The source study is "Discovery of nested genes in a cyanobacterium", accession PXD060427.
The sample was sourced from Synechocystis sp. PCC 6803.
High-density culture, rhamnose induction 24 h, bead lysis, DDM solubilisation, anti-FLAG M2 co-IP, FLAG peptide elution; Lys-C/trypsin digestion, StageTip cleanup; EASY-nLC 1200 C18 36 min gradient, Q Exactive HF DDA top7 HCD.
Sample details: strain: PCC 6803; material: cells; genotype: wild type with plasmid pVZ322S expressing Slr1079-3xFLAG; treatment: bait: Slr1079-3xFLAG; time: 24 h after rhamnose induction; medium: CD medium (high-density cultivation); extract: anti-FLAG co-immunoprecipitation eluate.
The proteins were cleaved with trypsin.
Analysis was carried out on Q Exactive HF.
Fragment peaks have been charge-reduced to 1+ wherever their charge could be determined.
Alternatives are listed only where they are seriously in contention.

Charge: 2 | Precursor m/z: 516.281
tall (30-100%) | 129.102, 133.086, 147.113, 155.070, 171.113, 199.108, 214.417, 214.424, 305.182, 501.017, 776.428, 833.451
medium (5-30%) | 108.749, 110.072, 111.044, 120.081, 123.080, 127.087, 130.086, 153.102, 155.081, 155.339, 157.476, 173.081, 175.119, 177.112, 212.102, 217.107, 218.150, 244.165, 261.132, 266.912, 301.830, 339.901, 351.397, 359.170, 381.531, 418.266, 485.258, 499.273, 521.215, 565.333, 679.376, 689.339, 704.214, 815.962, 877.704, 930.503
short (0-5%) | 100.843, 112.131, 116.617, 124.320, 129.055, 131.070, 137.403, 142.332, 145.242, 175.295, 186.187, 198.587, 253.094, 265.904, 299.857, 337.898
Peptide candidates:
- TPGPNFISAK	99%
Mods: none
Formula: C47H74N12O14
Theoretical neutral mass: 1030.5447 Da
Share of listed intensity explained: 51%
From protein: NADH-glutamate synthase small subunit (gltD, P72762)
Neutral mass: 1030.547 Da
Residues the ladder does not order: none
Annotated peaks: 120.081 is F immonium, 127.087 is int. PG-28, 129.102 is y1-18, 130.086 is y1-17, 147.113 is y1, 155.081 is int. PG, 171.113 is a2, 199.108 is b2, 212.102 is int. PN, 218.150 is y2, 305.182 is y3, 359.170 is int. PNF, 418.266 is y4, 565.333 is y5, 679.376 is y6, 776.428 is y7, 833.451 is y8, 930.503 is y9